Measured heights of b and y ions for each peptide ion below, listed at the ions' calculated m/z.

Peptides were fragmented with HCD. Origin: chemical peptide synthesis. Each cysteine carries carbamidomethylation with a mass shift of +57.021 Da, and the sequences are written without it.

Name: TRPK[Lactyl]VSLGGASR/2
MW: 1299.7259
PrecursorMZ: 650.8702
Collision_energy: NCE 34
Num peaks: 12
175.119 47 y(1)
258.156 25 b(2)
522.296 41 y(10) 2+
647.347 17 y(7)
654.393 7 b(5)
746.416 17 y(8)
854.509 8 b(7)
946.532 6 y(9)
968.552 9 b(9)
1039.589 8 b(10)
1043.584 100 y(10)
1126.621 8 b(11)

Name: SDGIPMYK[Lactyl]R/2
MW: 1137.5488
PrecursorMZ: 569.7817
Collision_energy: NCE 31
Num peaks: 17
175.119 6 y(1)
203.066 12 b(2)
260.088 51 b(3)
335.173 1 y(4) 2+
373.172 4 b(4)
375.235 2 y(2)
383.699 24 y(5) 2+
440.241 1 y(6) 2+
482.726 1 b(8) 2+
538.298 6 y(3)
601.265 1 b(6)
669.339 6 y(4)
766.392 100 y(5)
879.476 1 y(6)
936.497 2 y(7)
964.444 1 b(8)
1051.524 1 y(8)

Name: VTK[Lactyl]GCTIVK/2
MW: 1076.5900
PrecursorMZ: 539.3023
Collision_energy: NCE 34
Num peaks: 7
147.113 100 y(1)
201.123 64 b(2)
246.181 55 y(2)
359.265 16 y(3)
458.261 31 b(4)
460.313 16 y(4)
677.365 29 y(6)

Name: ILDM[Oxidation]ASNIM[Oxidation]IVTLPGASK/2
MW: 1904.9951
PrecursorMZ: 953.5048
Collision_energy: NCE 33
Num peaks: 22
147.113 6 y(1)
227.175 16 b(2)
234.145 9 y(2)
305.182 7 y(3)
342.202 8 b(3)
362.203 7 y(4)
459.256 100 y(5)
489.238 5 b(4)
560.275 3 b(5)
572.340 14 y(6)
673.388 16 y(7)
761.350 4 b(7)
772.456 10 y(8)
874.434 8 b(8)
885.540 7 y(9)
1032.576 12 y(10)
1145.660 4 y(11)
1259.703 4 y(12)
1334.669 4 b(12)
1346.735 5 y(13)
1417.772 3 y(14)
1447.754 3 b(13)

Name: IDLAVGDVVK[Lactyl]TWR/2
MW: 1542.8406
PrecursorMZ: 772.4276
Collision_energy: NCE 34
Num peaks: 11
175.119 79 y(1)
229.118 88 b(2)
342.202 73 b(3)
413.239 17 b(4)
462.246 16 y(3)
662.362 22 y(4)
761.430 24 y(5)
860.499 28 y(6)
975.526 16 y(7)
1032.547 100 y(8)
1131.616 38 y(9)

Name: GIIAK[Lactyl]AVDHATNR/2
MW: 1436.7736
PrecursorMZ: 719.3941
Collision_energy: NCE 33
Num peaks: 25
171.113 34 b(2)
175.119 15 y(1)
284.197 47 b(3)
289.162 6 y(2)
355.234 21 b(4)
357.170 3 y(6) 2+
390.210 9 y(3)
406.704 2 y(7) 2+
442.223 8 y(8) 2+
461.247 21 y(4)
542.281 25 y(9) 2+
555.350 7 b(5)
577.799 31 y(10) 2+
598.306 75 y(5)
626.387 5 b(6)
634.341 23 y(11) 2+
713.333 45 y(6)
725.456 2 b(7)
812.401 45 y(7)
883.438 100 y(8)
977.541 3 b(9)
1048.579 2 b(10)
1083.554 53 y(9)
1154.591 66 y(10)
1267.675 14 y(11)

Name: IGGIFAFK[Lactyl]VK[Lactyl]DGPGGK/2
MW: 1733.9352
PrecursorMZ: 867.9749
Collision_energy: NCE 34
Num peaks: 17
147.113 31 y(1)
171.113 13 b(2)
204.134 100 y(2)
228.134 86 b(3)
261.156 8 y(3)
341.218 9 b(4)
358.208 22 y(4)
415.224 67 y(8) 2+
415.230 67 y(5)
530.257 34 y(6)
730.373 55 y(7)
829.441 36 y(8)
1005.577 26 b(9)
1029.557 36 y(9)
1176.626 48 y(10)
1247.663 32 y(11)
1394.731 41 y(12)

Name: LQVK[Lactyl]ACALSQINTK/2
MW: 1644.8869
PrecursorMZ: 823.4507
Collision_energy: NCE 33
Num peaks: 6
147.113 2 y(1)
242.150 100 b(2)
248.160 1 y(2)
362.203 23 y(3)
475.287 20 y(4)
772.402 1 b(6)

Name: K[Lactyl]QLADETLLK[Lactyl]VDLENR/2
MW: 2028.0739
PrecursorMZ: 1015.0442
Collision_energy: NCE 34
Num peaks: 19
175.119 42 y(1)
289.162 33 y(2)
329.182 100 b(2)
418.204 12 y(3)
442.266 49 b(3)
513.303 7 b(4)
531.289 76 y(4)
628.330 3 b(5)
646.315 40 y(5)
745.384 43 y(6)
945.500 54 y(7)
971.504 3 b(8)
1058.584 48 y(8)
1171.668 35 y(9)
1272.716 41 y(10)
1401.758 35 y(11)
1516.785 47 y(12)
1587.822 55 y(13)
1700.906 42 y(14)

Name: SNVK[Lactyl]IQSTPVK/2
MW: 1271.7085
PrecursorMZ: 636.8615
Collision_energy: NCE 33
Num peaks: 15
147.113 23 y(1)
202.082 100 b(2)
246.181 4 y(2)
301.151 25 b(3)
343.234 57 y(3)
444.282 14 y(4)
486.790 6 y(8) 2+
501.267 16 b(4)
531.314 22 y(5)
536.324 5 y(9) 2+
614.351 3 b(5)
659.372 44 y(6)
772.456 85 y(7)
972.572 67 y(8)
1071.641 27 y(9)

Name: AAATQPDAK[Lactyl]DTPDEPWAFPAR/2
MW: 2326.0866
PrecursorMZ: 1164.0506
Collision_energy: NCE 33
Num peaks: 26
143.081 33 b(2)
175.119 15 y(1)
214.119 34 b(3)
246.156 3 y(2)
315.166 30 b(4)
343.209 76 y(3)
443.225 13 b(5)
490.277 39 y(4)
561.314 17 y(5)
655.305 2 b(7)
701.325 4 y(12) 2+
726.342 3 b(8)
747.394 6 y(6)
844.446 82 y(7)
926.458 3 b(9)
942.942 11 y(16) 2+
973.489 65 y(8)
1088.516 6 y(9)
1142.532 2 b(11)
1185.569 100 y(10)
1286.616 62 y(11)
1401.643 58 y(12)
1601.759 23 y(13)
1672.797 18 y(14)
1787.823 6 y(15)
1884.876 60 y(16)

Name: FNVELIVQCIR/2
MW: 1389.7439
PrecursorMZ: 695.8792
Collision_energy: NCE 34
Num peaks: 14
175.119 52 y(1)
262.119 100 b(2)
288.203 5 y(2)
338.184 5 y(5) 2+
361.187 21 b(3)
448.234 13 y(3)
490.230 12 b(4)
576.292 34 y(4)
675.361 85 y(5)
788.445 60 y(6)
901.529 63 y(7)
1030.571 72 y(8)
1129.640 39 y(9)
1243.683 5 y(10)